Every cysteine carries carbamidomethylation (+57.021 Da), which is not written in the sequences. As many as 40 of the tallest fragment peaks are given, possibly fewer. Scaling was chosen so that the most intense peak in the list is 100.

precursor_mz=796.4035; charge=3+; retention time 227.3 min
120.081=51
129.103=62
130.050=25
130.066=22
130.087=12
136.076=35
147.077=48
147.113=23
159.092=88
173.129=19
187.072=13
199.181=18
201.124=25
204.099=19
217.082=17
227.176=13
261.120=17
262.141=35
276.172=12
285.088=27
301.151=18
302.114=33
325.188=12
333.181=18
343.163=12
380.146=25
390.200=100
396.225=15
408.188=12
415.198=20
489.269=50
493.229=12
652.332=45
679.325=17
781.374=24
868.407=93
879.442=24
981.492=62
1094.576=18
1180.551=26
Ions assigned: 147.113 [y_1 +K], 262.141 [y_2 +D], 333.181 [y_3 +A], 390.200 [y_4 +G], 489.269 [y_5 +V], 652.332 [y_6 +Y], 781.374 [y_7 +E], 868.407 [y_8 +S], 981.492 [y_9 +L], 1094.576 [y_10 +L], 276.172 [b_2 +FK], 493.229 [b_4 +GC], 679.325 [b_6 +SV], 879.442 [b_8 +SL], 1180.551 [b_10 +WD], 129.103 [y_1-H2O], 130.087 [y_1-NH3], 173.129 [int SL-CO], 187.072 [int AD], 199.181 [int LL-CO], 201.124 [int SL], 217.082 [int SE], 227.176 [int LL], 302.114 [int WD], 343.163 [int VGAD], 380.146 [int SEY], 415.198 [int LWD], 120.081 [immonium F], 136.076 [immonium Y], 159.092 [immonium W]
Best hit: FKGCSVSLWDLLLSEYVGADK
Confidence in the match: confident, 99%
Modifications: only the fixed ones | Molecular formula: C109H167N25O33S | Explained intensity: 82% | Cleavages seen: 15 of 20 | Organism: Homo sapiens | Neutral mass: 2386.189 Da | Residues whose order the peaks leave open: F1-K2, G3-C4, S5-V6, S7-L8, W9-D10

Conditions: Species of origin: Homo sapiens. Proteins were digested with trypsin. Fragmentation technique: HCD.